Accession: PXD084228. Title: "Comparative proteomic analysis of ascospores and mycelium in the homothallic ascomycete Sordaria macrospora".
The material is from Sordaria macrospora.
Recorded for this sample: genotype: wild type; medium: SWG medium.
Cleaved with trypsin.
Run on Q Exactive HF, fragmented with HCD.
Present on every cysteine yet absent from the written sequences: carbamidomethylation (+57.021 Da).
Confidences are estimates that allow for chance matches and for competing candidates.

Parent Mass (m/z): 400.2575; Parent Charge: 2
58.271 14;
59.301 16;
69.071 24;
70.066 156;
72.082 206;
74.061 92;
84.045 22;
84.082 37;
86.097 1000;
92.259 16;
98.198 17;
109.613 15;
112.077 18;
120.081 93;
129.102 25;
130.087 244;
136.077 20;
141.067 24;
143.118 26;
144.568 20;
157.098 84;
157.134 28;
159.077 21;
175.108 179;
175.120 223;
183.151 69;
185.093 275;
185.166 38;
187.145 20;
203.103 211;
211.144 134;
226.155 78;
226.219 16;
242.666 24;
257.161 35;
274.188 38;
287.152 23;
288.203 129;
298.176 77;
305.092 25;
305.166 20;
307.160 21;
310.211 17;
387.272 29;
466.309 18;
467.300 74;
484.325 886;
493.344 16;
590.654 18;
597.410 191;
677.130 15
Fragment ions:
70.07 imm P
72.08 imm V
74.06 a1
86.10 imm L/I
175.11 a2
175.12 y1
183.15 IP-CO internal
185.09 b2-H2O
203.10 b2
211.14 IP internal
242.67 y4²⁺
257.16 y2-NH3
274.19 y2
298.18 b3-H2O
310.21 PLV internal
387.27 y3
467.30 y4-NH3
484.33 y4
597.41 y5
Candidate: TTIPLVR
Chance of being right: 99%
Explained intensity: 77%
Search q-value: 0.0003
Source protein: Amidohydrolase-related domain-containing protein (SMACR_02181, A0A8S8ZTF0)